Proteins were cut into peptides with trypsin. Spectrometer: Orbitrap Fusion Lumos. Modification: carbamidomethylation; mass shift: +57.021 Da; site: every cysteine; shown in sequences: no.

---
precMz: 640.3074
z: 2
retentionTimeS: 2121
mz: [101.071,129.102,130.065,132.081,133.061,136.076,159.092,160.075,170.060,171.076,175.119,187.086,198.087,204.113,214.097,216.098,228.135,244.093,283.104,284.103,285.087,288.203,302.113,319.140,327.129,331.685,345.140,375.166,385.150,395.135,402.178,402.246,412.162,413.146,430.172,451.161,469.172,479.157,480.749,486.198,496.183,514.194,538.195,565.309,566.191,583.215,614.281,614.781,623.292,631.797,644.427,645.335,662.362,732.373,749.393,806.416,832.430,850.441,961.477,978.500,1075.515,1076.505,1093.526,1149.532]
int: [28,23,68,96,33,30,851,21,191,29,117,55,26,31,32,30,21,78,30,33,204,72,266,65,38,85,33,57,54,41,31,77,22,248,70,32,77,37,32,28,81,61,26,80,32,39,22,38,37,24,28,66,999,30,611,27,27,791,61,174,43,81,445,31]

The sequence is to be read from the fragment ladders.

The precursor sits at m/z 640.3074 with charge 2+, so the neutral mass is 1278.600 Da.

Reading the y ions from the C-terminus, with water plus a proton (19.018) as the start:
y1 175.119: +156.101 = R
y2 288.203: +113.084 = L/I
y3 402.246: +114.043 = N
y4 565.309: +163.063 = Y
y5 662.362: +97.053 = P
y6 749.393: +87.031 = S
y7 850.441: +101.048 = T
y8 978.500: +128.059 = Q
y9 1093.526: +115.026 = perhaps D
How far from the last y ion to MH+? 186.08 = W

We read the b series from the N-terminus, starting from a proton (1.007):
b2 302.113: +301.106 = a gap that fits D + W (order open)
b3 430.172: +128.059 = Q

The steps fix W[gap 115.026]QTSPYNLR, where a mass stands for residues that they leave open. I and L are not distinguished.

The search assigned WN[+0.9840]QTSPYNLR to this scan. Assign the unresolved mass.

- N[+0.9840]: calculated 115.027, observed 115.026
Total: 1278.599 Da calculated, 1278.600 Da from the precursor.

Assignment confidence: 0.99
Labelled peaks:
- 175.119: y1
- 288.203: y2
- 402.246: y3
- 565.309: y4
- 662.362: y5
- 331.685: y5(2+)
- 749.393: y6
- 850.441: y7
- 978.500: y8
- 1093.526: y9
- 302.113: b2
- 430.172: b3
- 645.335: y5-NH3
- 732.373: y6-NH3
- 832.430: y7-H2O
- 961.477: y8-NH3
- 480.749: y8-H2O(2+)
- 1075.515: y9-H2O
- 1076.505: y9-NH3
- 284.103: b2-H2O
- 285.087: b2-NH3
- 412.162: b3-H2O
- 413.146: b3-NH3
- 514.194: b4-NH3
- 402.178: a3
- 631.797: parent-NH3(2+)
- 216.098: internal N[+0.9840]Q-CO
- 228.135: internal NL
- 244.093: internal N[+0.9840]Q
- 327.129: internal N[+0.9840]QT-H2O
- 345.140: internal N[+0.9840]QT
- 375.166: internal PYN
- 101.071: Imm-Q
- 136.076: Imm-Y
- 159.092: Imm-W